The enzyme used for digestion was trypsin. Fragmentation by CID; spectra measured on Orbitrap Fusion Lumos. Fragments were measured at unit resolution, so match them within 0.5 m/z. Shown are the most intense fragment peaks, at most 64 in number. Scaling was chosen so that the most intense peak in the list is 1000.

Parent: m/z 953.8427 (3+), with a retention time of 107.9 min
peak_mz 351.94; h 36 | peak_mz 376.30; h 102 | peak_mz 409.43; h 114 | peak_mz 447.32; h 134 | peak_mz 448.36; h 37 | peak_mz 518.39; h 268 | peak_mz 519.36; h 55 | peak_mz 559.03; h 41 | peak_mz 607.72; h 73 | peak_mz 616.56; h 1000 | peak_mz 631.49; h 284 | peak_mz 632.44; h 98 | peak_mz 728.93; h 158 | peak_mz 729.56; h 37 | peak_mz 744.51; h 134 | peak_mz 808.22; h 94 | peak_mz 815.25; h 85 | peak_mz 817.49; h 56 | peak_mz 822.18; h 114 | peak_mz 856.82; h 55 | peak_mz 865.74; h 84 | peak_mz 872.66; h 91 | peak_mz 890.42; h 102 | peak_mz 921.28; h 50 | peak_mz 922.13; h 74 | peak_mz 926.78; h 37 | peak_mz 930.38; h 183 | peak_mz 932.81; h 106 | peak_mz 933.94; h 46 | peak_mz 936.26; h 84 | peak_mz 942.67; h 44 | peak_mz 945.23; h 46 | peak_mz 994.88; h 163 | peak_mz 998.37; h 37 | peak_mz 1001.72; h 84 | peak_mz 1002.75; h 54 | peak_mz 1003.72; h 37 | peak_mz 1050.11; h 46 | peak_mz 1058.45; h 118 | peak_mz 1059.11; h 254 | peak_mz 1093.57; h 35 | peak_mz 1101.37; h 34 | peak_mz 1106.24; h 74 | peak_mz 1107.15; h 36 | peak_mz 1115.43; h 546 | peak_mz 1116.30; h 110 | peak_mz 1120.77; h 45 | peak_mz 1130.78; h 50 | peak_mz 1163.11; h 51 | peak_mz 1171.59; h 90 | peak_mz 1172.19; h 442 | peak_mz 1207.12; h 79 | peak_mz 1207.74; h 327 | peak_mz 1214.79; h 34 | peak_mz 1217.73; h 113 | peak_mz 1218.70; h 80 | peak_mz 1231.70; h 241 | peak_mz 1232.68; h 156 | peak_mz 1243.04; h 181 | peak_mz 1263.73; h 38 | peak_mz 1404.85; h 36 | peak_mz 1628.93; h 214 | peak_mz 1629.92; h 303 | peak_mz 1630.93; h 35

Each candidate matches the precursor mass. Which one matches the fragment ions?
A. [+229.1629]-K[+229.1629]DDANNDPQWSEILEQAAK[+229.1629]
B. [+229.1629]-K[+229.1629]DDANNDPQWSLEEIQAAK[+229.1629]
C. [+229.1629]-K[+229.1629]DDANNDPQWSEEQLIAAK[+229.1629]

C
Count the b and y ions that match: 25 for A, 24 for B and 28 for C.

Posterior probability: 99%
Peak assignments:
b7²⁺ 616.56
b15²⁺ 1115.43
y4 631.49
y3 518.39
b7 1231.70
y12 1628.93
b12²⁺ 930.38
b18²⁺ 1243.04
b13²⁺ 994.88
b9²⁺ 728.93
b7 iso1 1232.68
y2 447.32
y5 744.51
b14²⁺ 1058.45
b3²⁺ 409.43
b10²⁺ 822.18
y9 1217.73
y1 376.30
y4 iso1 632.44
y6 872.66
b16²⁺ 1171.59
y12²⁺ 815.25
y7 1001.72
b11²⁺ 865.74
y9 iso1 1218.70
b17²⁺ 1207.12
b15-H2O²⁺ 1106.24
b3 817.49
y3 iso1 519.36
y7 iso1 1002.75
y8 1130.78
b6²⁺ 559.03
y2 iso1 448.36
b2²⁺ 351.94